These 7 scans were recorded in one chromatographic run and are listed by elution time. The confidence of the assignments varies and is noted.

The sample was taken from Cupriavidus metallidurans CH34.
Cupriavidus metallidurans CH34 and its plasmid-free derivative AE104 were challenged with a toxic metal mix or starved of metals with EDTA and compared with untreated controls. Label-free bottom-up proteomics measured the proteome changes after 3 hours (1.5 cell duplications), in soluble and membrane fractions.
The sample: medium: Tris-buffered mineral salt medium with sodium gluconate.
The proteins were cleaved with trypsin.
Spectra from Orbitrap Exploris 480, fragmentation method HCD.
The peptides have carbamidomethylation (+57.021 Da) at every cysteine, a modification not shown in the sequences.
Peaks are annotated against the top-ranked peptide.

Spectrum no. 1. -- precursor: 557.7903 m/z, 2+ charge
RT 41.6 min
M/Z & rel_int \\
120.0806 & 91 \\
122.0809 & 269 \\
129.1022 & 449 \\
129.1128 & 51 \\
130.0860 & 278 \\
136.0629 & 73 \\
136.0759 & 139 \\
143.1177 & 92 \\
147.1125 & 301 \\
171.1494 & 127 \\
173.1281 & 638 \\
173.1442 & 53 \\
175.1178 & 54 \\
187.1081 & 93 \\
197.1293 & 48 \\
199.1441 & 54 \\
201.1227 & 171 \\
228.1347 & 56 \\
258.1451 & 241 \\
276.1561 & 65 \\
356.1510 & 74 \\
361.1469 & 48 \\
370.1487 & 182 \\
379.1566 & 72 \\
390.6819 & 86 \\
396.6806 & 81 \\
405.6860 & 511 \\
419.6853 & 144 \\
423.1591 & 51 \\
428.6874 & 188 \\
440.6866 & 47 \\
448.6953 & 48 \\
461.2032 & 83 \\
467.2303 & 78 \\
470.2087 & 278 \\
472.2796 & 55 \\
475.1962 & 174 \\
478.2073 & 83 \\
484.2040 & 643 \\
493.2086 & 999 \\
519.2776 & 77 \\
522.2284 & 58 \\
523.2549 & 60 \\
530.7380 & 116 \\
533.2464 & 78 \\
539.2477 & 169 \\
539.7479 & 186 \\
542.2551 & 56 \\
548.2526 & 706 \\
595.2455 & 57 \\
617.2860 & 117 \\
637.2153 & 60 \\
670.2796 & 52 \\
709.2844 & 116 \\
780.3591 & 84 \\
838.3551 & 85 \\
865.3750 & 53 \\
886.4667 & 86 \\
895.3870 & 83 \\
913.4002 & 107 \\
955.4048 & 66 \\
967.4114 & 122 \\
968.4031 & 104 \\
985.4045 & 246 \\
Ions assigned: no assignments
Match: no reliable match

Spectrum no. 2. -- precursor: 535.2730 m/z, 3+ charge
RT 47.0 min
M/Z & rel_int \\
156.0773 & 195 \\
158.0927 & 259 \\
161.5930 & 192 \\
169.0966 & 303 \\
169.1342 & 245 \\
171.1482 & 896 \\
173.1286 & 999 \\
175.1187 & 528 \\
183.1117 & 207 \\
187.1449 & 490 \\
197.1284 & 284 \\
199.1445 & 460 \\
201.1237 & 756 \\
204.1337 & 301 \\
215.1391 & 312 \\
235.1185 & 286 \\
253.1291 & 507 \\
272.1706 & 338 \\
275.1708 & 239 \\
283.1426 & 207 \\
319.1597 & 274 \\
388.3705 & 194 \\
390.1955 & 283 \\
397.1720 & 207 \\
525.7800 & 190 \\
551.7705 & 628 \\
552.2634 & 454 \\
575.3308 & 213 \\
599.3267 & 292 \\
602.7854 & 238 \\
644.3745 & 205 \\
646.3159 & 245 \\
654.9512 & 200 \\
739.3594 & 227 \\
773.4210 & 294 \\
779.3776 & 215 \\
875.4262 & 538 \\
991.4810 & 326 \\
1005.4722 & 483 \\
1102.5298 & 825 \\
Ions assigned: no assignments
Match: not identified

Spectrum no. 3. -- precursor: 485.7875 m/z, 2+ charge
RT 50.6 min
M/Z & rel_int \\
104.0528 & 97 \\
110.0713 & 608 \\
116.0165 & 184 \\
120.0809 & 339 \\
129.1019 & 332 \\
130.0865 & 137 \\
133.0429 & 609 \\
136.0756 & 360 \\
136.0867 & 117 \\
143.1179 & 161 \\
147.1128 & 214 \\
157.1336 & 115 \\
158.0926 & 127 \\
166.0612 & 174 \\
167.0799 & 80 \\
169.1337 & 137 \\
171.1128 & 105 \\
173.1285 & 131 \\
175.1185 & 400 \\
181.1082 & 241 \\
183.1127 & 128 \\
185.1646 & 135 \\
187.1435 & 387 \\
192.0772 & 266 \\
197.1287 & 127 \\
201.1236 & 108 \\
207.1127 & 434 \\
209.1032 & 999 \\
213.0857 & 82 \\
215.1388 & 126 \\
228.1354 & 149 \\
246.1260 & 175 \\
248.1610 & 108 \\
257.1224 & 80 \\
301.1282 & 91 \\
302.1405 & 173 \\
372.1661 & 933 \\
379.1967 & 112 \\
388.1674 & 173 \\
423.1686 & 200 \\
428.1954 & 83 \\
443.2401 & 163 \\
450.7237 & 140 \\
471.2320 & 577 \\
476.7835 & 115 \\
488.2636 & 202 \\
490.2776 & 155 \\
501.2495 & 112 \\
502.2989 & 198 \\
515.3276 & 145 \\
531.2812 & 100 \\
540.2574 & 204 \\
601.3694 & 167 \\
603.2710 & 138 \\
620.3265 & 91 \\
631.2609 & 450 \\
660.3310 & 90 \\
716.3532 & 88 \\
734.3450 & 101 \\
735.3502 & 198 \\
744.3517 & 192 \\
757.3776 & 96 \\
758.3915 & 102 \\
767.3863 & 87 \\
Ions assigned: {"y1": 175.12, "y4": 502.30, "y5": 601.37, "b3": 257.12, "a2": 158.09, "prec-H2O²⁺": 476.78}
Match: QGALVEVVR, 0.55

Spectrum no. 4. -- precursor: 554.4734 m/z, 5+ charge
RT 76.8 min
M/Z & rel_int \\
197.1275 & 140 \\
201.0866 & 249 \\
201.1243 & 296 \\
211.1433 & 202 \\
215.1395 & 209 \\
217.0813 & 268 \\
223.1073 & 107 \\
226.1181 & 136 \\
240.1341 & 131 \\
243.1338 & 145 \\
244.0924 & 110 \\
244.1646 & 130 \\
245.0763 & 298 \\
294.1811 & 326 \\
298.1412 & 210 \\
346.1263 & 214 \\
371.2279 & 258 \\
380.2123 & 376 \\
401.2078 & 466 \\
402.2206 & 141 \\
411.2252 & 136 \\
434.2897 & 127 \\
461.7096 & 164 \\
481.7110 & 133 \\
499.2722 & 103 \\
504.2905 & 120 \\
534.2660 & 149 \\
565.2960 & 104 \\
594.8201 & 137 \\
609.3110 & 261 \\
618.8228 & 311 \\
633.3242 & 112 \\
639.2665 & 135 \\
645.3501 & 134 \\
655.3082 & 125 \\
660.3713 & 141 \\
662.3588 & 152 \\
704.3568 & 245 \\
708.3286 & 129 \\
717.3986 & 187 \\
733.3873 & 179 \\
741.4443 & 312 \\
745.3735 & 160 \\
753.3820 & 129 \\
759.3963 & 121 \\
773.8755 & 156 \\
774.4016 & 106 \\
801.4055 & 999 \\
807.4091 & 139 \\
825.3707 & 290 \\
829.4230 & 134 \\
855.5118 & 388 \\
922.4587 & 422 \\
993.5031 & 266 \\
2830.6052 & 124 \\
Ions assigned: no assignments
Match: unknown

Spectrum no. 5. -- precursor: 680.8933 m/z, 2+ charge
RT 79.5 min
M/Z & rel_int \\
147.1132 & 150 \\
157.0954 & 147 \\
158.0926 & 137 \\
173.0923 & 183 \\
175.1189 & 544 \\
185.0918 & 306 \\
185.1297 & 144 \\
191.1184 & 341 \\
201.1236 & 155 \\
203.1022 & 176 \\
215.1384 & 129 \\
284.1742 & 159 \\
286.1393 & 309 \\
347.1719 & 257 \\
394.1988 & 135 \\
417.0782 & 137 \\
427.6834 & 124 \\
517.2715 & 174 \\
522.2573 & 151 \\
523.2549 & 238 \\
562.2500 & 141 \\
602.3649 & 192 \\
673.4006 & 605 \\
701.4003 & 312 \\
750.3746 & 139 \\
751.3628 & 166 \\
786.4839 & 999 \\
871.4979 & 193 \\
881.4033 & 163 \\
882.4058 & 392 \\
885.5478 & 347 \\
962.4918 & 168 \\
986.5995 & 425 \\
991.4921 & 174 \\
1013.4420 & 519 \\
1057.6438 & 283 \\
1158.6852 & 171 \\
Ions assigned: no assignments
Match: none found

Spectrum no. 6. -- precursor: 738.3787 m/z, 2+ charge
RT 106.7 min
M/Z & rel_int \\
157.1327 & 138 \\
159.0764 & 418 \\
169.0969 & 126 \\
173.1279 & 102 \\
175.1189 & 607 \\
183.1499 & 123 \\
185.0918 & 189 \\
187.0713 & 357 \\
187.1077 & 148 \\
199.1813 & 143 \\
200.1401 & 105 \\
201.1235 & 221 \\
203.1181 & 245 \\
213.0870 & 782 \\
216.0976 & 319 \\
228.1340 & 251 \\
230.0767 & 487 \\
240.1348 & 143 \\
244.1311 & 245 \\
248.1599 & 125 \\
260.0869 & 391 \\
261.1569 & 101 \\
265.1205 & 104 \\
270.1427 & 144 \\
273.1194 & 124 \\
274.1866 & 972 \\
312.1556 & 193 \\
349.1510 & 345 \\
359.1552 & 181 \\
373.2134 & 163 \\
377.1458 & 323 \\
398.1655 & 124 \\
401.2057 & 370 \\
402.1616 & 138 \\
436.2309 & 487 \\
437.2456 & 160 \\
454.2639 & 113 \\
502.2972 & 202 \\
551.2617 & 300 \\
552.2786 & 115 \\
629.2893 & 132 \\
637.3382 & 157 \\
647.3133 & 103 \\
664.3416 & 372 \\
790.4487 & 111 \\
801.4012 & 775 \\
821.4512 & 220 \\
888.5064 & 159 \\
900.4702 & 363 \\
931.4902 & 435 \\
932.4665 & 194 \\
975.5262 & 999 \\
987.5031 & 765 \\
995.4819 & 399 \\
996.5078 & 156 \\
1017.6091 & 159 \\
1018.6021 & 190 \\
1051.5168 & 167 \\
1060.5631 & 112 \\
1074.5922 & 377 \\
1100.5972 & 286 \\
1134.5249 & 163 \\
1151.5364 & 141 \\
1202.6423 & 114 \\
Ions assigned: no assignments
Match: not identified

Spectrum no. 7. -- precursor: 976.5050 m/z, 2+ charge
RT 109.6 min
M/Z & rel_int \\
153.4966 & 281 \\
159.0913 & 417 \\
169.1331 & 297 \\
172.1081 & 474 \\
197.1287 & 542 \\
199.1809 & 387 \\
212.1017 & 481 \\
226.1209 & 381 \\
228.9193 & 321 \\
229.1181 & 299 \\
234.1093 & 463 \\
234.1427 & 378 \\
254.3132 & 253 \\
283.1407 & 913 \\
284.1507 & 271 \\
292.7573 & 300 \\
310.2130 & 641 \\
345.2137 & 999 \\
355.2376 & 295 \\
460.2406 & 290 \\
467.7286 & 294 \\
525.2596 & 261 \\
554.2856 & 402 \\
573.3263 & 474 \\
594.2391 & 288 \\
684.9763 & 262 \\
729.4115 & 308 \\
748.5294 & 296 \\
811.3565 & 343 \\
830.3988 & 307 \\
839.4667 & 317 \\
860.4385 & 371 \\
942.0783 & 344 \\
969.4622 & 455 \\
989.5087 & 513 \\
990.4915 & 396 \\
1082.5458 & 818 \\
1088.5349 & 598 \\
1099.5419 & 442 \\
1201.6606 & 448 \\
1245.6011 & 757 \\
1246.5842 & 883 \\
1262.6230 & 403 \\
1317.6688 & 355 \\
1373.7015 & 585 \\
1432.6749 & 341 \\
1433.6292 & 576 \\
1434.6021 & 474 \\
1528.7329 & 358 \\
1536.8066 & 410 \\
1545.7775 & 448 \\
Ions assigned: no assignments
Match: no peptide assigned